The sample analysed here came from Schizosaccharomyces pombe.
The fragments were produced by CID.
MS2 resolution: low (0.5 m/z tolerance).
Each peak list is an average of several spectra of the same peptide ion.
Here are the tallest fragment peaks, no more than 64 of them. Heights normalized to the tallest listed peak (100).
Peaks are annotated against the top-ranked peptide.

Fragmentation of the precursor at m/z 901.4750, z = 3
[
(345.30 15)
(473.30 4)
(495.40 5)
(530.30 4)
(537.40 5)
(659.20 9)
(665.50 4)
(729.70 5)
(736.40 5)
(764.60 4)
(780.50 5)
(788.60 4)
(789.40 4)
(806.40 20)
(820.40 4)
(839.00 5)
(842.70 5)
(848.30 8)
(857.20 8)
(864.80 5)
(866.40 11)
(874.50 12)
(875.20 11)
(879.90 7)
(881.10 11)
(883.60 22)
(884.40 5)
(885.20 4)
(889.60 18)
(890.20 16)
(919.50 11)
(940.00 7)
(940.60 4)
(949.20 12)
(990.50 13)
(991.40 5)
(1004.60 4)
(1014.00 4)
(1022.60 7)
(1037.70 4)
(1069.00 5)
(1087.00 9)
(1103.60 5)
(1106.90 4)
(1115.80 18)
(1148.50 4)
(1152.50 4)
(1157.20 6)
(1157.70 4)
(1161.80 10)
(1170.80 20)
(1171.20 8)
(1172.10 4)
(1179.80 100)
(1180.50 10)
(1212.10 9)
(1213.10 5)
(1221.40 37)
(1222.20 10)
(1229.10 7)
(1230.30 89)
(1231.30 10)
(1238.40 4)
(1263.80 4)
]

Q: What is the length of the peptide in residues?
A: Its length is 26 residues.

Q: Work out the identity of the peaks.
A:
345.30  y3 +TPK
473.30  y4 +Q
530.30  y5 +G
806.40  y7 +M[Oxidation]E
919.50  y8 +I
990.50  y9 +A
1103.60  y10 +L
1238.40  y24^2
764.60  b8
857.20  b17^2
949.20  b19^2 +AI
1022.60  b20^2 +M[Oxidation]
1087.00  b21^2 +E
1115.80  b22^2 +G
1179.80  b23^2 +Q
1230.30  b24^2 +T
883.60  b18-H2O^2
1170.80  b23-H2O^2
1221.40  b24-H2O^2
991.40  y9 iso1

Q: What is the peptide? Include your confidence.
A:
1) VKGPVIGIDLGTTTSC[Carbamidomethyl]LAIM[Oxidation]EGQTPK	confident, 99%

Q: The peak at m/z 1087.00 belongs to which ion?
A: Identity of m/z 1087.00: b21^2 - the first 21 residues (VKGPVIGIDLGTTTSCLAIME), charge 2+.

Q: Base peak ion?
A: That peak, m/z 1179.80, is b23^2: the first 23 residues (VKGPVIGIDLGTTTSCLAIMEGQ), charge 2+.

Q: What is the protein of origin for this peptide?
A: Iron-sulfur cluster biogenesis chaperone, mitochondrial (ssc1, P22774), residues 48 to 73.

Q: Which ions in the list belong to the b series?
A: b8, b17, b19, b20, b21, b22, b23 and b24.